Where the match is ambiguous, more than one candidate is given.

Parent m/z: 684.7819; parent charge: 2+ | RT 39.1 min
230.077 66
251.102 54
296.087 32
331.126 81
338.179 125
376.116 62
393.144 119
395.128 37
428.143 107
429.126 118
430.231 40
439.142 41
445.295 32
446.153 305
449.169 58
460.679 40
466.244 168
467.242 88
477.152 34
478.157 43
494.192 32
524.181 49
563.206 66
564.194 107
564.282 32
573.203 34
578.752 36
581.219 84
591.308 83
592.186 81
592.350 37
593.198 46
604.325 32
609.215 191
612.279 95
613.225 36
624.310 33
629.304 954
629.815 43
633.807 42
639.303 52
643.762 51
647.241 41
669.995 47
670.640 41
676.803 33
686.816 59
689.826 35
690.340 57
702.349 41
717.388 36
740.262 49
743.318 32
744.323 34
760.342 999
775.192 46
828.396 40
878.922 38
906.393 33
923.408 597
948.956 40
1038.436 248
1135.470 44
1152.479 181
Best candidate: DTNDYMYQYR
Estimated probability: 99%
Mods: none | Elemental formula: C59H81N15O21S | Calculated mass: 1367.5452 Da | Bonds covered: 7 of 9 | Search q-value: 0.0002 | Neutral mass: 1367.549 Da
Fragment matches:
int(ND): 230.077
b3: 331.126
y2: 338.179
b4-18: 428.143
b4-17: 429.126
b4: 446.153
y3: 466.244
int(TNDY): 494.192
int(NDYM): 524.181
int(DYMY): 573.203
a5: 581.219
b5-17: 592.186
b5: 609.215
y4-17: 612.279
y4: 629.304
b6: 740.262
y5-17: 743.318
y5: 760.342
y6: 923.408
y7: 1038.436
y8: 1152.479

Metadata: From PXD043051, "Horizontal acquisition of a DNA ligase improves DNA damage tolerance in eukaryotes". This sample is of Adineta vaga origin. Conditions of this sample: material: whole animal soluble protein extract. Digestion protease: trypsin. Spectra from timsTOF Pro.